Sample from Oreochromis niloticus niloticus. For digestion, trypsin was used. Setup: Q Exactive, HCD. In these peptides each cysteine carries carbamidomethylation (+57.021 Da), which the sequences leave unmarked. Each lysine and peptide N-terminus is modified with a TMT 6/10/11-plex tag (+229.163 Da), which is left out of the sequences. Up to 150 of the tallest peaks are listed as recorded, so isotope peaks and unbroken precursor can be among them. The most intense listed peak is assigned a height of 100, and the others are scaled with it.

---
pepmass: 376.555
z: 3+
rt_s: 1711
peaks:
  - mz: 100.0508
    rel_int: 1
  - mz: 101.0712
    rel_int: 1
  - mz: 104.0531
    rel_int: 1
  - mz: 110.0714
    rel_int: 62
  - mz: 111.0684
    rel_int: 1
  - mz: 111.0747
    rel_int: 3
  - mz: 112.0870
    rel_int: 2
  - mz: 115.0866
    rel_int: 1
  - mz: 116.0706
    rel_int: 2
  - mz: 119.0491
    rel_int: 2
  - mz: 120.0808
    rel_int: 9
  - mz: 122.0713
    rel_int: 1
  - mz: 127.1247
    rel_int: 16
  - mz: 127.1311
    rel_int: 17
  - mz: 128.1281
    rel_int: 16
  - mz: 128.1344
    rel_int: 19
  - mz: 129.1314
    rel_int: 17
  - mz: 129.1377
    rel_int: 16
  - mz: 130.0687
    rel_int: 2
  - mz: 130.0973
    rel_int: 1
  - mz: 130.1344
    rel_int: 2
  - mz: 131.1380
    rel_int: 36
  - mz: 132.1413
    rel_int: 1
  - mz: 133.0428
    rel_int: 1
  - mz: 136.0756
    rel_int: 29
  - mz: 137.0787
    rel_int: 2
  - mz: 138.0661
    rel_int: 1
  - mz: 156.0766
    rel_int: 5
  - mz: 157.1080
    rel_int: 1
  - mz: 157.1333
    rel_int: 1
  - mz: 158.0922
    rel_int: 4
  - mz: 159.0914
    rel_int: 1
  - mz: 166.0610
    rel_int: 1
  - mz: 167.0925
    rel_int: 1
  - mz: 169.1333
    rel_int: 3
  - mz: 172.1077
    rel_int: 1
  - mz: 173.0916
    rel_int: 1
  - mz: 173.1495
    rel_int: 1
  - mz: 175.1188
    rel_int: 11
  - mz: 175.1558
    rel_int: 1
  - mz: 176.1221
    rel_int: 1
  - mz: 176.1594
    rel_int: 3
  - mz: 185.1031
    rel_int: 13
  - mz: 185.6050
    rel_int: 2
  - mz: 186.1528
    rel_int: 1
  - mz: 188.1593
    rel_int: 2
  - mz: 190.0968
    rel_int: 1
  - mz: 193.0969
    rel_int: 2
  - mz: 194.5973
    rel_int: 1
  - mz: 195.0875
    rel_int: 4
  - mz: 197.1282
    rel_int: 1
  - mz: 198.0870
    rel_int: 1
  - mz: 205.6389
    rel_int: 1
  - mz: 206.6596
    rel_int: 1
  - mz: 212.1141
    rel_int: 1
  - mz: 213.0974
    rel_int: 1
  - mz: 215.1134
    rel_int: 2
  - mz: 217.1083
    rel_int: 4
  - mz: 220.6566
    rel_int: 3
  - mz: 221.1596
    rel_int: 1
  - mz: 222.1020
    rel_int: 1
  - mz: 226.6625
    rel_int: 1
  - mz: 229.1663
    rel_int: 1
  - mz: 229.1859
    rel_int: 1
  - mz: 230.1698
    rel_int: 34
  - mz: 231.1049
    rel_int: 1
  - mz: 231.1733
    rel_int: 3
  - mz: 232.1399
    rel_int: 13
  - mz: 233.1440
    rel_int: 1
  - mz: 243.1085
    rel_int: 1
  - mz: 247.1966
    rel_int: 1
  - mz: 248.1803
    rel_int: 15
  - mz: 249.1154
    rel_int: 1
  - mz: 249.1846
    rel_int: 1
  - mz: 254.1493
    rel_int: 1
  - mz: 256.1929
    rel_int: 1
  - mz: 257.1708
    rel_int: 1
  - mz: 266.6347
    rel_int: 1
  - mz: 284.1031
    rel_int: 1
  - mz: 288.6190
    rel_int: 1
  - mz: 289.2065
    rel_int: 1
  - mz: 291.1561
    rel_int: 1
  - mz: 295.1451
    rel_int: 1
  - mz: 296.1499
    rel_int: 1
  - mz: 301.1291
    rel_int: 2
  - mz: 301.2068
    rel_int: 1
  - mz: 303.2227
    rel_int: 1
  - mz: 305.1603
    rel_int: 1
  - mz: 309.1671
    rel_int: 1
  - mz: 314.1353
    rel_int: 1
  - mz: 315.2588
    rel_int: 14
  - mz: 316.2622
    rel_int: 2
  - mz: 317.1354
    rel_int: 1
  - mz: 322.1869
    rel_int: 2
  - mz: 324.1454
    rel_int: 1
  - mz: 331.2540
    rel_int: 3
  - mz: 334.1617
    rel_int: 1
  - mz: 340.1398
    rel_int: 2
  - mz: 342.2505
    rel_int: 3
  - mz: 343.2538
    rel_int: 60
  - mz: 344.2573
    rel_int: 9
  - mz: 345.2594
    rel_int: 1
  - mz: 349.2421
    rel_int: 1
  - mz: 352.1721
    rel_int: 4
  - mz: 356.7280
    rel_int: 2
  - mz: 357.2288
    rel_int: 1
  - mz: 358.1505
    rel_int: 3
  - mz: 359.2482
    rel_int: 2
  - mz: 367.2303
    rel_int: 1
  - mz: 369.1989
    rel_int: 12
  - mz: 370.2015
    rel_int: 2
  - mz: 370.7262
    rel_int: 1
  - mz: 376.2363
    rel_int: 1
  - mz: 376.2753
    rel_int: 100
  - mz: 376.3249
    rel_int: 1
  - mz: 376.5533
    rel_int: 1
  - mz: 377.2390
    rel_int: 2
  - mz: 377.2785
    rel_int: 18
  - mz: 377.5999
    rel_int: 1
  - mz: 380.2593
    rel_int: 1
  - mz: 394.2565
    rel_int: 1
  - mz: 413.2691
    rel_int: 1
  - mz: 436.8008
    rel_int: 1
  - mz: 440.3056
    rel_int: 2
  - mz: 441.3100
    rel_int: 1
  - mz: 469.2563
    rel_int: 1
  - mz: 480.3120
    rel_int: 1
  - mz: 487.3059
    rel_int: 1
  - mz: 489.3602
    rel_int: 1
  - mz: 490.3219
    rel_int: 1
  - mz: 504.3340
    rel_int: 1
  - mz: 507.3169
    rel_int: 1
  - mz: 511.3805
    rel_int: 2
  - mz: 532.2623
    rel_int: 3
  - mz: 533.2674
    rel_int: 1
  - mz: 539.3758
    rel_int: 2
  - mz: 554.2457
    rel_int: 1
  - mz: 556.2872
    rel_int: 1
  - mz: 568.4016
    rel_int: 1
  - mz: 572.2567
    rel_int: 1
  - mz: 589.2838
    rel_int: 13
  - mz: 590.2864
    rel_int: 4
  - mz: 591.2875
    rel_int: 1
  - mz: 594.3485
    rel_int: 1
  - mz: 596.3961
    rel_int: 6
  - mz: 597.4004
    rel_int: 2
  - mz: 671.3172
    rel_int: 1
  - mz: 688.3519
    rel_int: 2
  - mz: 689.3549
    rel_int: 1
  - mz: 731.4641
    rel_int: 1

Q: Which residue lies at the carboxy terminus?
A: R (arginine).

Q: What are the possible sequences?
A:
- LPVGYHGR (99%)

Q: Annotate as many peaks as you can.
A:
110.0714  imm. H
111.0747  imm. H M+1
112.0870  imm. R-NH3
127.1247  reporter ion
127.1311  reporter ion
128.1281  reporter ion
128.1344  reporter ion
129.1314  reporter ion
129.1377  reporter ion
130.1344  reporter ion
131.1380  reporter ion
132.1413  reporter ion M+1
136.0756  imm. Y
137.0787  imm. Y M+1
157.1080  y1-H2O
158.0922  y1-NH3
167.0925  int(HG-CO)
169.1333  int(PV-CO)
175.1188  y1
176.1221  y1 M+1
185.1031  y3++
185.6050  y3++ M+1
195.0875  int(HG)
197.1282  int(PV)
215.1134  y2-NH3
230.1698  cleaved tag
231.1733  cleaved tag M+1
232.1399  y2
233.1440  y2 M+1
254.1493  int(PVG)
266.6347  y4++
295.1451  y5++
301.1291  int(YH)
315.2588  a1
316.2622  a1 M+1
343.2538  b1
344.2573  b1 M+1
345.2594  b1 M+2
352.1721  y3-NH3
358.1505  int(GYH)
369.1989  y3
370.2015  y3 M+1
376.5533  p+++
440.3056  b2
441.3100  b2 M+1
511.3805  a3
532.2623  y4
533.2674  y4 M+1
539.3758  b3
568.4016  a4
572.2567  y5-NH3
589.2838  y5
590.2864  y5 M+1
591.2875  y5 M+2
596.3961  b4
597.4004  b4 M+1
688.3519  y6
689.3549  y6 M+1